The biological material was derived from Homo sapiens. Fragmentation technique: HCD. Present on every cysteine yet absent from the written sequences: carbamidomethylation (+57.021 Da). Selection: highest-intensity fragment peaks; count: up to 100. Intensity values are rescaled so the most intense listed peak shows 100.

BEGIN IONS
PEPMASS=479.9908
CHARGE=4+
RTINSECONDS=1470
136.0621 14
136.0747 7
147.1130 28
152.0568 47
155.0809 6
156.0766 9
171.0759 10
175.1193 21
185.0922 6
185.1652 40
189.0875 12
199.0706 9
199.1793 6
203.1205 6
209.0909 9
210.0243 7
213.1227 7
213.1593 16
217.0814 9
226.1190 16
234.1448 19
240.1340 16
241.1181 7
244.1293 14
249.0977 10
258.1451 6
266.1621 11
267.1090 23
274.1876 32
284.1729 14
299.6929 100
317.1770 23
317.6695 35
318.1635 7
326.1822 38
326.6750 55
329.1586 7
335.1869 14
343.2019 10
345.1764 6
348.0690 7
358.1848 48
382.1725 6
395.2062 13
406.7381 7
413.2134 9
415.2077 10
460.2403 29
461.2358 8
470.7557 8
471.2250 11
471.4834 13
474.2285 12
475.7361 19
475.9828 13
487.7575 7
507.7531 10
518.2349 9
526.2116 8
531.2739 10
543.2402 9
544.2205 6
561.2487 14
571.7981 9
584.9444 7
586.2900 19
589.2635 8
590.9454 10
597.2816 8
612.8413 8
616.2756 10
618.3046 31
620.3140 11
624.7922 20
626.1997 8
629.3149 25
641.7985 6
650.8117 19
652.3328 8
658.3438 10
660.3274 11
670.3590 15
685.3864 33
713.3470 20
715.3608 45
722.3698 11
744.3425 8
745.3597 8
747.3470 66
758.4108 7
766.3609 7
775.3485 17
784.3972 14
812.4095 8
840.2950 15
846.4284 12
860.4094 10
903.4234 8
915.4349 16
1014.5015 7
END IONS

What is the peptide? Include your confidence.
KESESVDKVMDQKEHK - 0.99

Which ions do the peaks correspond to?
147.1130,y1
240.1340,b2-H2O
241.1181,b2-NH3
258.1451,b2
266.1621,y2-H2O
284.1729,y2
317.1770,a3
326.1822,y5-H2O^2
326.6750,y5-NH3^2
335.1869,y5^2
345.1764,b3
395.2062,y3-H2O
413.2134,y3
475.7361,precursor-NH3^4
475.9828,precursor-NH3^4 13C
507.7531,y8^2
543.2402,b5-H2O
544.2205,b5-NH3
561.2487,b5
571.7981,y9^2
590.9454,b15^3
616.2756,b11-NH3^2
620.3140,y10-H2O^2
624.7922,b11^2
629.3149,y10^2
652.3328,y5-NH3
660.3274,b6
722.3698,y12^2
744.3425,b13-NH3^2
747.3470,a7
775.3485,b7
784.3972,y6
915.4349,y7
1014.5015,y8

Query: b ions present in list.
b2, b3, b5, b6, b7, b11 and b15.

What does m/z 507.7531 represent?
The signal at m/z 507.7531 is annotated y8^2: the last 8 residues (VMDQKEHK), charge 2+.

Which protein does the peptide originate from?
Heterogeneous nuclear ribonucleoprotein D0 (HNRNPD, Q14103), residues 146 to 161.

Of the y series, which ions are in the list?
y1, y2, y3, y5, y6, y7, y8, y9, y10 and y12.